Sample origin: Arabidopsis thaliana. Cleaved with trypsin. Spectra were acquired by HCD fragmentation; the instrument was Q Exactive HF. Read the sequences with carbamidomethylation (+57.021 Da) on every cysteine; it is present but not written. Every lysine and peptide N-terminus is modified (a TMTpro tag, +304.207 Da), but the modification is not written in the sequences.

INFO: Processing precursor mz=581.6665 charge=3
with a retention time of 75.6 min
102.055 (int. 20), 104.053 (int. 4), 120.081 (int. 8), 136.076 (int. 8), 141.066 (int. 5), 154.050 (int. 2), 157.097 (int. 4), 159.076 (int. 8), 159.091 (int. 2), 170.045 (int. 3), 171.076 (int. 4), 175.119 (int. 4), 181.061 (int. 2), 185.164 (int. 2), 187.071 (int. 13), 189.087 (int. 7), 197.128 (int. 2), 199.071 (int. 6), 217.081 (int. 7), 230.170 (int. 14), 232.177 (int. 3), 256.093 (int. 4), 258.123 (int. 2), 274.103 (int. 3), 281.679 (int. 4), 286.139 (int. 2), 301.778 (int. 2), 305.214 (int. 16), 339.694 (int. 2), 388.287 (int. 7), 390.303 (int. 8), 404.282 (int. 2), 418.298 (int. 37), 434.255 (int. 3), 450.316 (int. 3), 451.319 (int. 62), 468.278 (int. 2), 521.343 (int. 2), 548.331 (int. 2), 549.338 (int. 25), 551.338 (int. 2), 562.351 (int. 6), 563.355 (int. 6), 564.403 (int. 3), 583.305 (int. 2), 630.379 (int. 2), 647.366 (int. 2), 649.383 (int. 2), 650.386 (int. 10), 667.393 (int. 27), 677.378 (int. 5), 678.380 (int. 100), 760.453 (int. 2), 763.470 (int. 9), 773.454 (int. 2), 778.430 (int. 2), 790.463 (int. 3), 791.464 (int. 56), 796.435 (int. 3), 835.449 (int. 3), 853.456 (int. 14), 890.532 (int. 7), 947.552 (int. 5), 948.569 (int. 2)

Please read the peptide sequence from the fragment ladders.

Since the precursor at m/z 581.6665 has charge 3+, its neutral mass is 1741.978 Da.

y ions in order from the C-terminus, measured from water plus a proton (19.018):
y1 451.319: +432.301 = K(+304.21)
y3 667.393: +216.074 = a gap that fits D + T, or E + S (order open)
y4 796.435: +129.042 = E
y5 853.456: +57.021 = G
Final y -> MH+: 889.53 = a gap, left open

b ions: N-terminus first, starting mass one proton (1.007):
b1 418.298: +417.291 = L/I with the terminal +304.21
b2 549.338: +131.040 = M
b3 678.380: +129.042 = E
b4 791.464: +113.084 = L/I
b5 890.532: +99.068 = V
b6 947.552: +57.020 = G

The steps fix LMELVGE[gap 216.074]K, where a mass stands for residues that they leave open. Leu and Ile weigh the same, so both are written L.

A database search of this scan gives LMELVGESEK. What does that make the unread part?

The gap of 216.074 is SE, calculated 216.075.
Calculated mass 1741.978 Da; observed 1741.978 Da.

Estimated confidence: 99%
Ions assigned:
102.055	immonium E
104.053	immonium M
157.097	VG internal
159.076	GE-CO internal
187.071	GE internal
189.087	ES-CO internal
199.071	ES-H2O internal
217.081	ES internal
256.093	GES-H2O internal
274.103	GES internal
281.679	y2-H2O++
286.139	VGE internal
305.214	cleaved tag
390.303	a1+
418.298	b1+
451.319	y1+
521.343	a2+
549.338	b2+
562.351	y2-H2O+
649.383	y3-H2O+
650.386	a3+
667.393	y3+
678.380	b3+
763.470	a4+
773.454	b4-H2O+
778.430	y4-H2O+
791.464	b4+
796.435	y4+
835.449	y5-H2O+
853.456	y5+
890.532	b5+
947.552	b6+